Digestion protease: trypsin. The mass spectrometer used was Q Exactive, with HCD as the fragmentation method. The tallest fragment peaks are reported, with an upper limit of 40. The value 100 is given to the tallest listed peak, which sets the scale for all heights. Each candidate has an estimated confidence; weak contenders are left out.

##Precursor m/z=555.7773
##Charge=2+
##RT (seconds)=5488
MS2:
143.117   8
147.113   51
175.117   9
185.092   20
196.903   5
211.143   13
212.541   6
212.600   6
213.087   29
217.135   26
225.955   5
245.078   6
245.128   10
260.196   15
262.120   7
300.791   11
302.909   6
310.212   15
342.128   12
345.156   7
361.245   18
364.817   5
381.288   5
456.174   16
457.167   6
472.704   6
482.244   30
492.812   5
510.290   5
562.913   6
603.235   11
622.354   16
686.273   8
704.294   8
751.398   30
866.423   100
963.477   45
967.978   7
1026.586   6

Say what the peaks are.
| m/z | ion |
|---|---|
| 147.11 | y(1) +K |
| 260.20 | y(2) +L |
| 361.25 | y(3) +T |
| 622.35 | y(5) +NF |
| 751.40 | y(6) +E |
| 866.42 | y(7) +D |
| 963.48 | y(8) +P |
| 482.24 | y(8)++ |
| 245.13 | b(2) +FP |
| 603.24 | b(5) +DEN |
| 217.14 | a(2) |
| 185.09 | int(PD-CO) |
| 213.09 | int(PD) |
| 245.08 | int(DE) |
| 262.12 | int(NF) |
| 342.13 | int(PDE) |
| 456.17 | int(PDEN) |

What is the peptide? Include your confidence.
FPDENFTLK, 0.99

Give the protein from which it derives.
Peptidyl-prolyl cis-trans isomerase F, mitochondrial (Ppif, P29117), residues 124 to 132.

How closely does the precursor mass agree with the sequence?
Using the theoretical m/z of 555.7769, one obtains an error of +0.6 ppm.

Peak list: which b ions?
b2 and b5.